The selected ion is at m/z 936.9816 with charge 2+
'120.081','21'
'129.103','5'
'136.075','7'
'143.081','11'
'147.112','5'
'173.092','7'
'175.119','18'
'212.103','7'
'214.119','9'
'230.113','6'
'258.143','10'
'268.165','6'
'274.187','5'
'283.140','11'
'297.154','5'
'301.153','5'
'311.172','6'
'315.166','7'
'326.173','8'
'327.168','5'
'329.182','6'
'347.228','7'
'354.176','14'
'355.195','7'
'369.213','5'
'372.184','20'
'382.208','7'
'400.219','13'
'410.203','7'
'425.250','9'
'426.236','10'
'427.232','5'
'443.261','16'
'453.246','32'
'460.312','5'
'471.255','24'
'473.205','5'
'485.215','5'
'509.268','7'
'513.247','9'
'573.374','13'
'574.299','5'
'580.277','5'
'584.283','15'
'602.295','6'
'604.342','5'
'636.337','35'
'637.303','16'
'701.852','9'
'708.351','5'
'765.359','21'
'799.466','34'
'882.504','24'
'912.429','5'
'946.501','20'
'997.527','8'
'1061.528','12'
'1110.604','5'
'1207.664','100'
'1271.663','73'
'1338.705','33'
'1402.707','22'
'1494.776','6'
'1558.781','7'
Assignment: AAATGVMPLDM(+15.99)PESVLVR
How sure: firm
Close rivals: n/a
Modifications: oxidation on M11
Elemental formula: C80H137N21O26S2
Monoisotopic mass: 1871.9485 Da
Share of listed intensity explained: 73%
Stretches of unproven order: P8-L9, P12-E13, S14-L16
Identified fragments: b2 143.08, internal-AT 173.09, y1 175.12, internal-ATG-H2O 212.10, b3 214.12, internal-ATG 230.11, internal-TGV 258.14, y2 274.19, b4-H2O 297.15, internal-AATG 301.15, b4 315.17, internal-PLD 326.17, internal-ATGV 329.18, b5-H2O 354.18, b5 372.18, a6 443.26, b6-H2O 453.25, b6 471.26, internal-PLDM(+15.99) 473.21, y5 573.37, a7 574.30, b7-H2O 584.28, b7 602.30, y11²⁺ 636.34, y12²⁺ 701.85, y7 799.47, y8-CH4SO 882.50, y8 946.50, y9-CH4SO 997.53, y9 1061.53, y11-CH4SO 1207.66, y11 1271.66, y12-CH4SO 1338.71, y12 1402.71, y14 1558.78

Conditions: Proteins were proteolysed with trypsin. The measurements used Q Exactive as the mass spectrometer and HCD for fragmentation.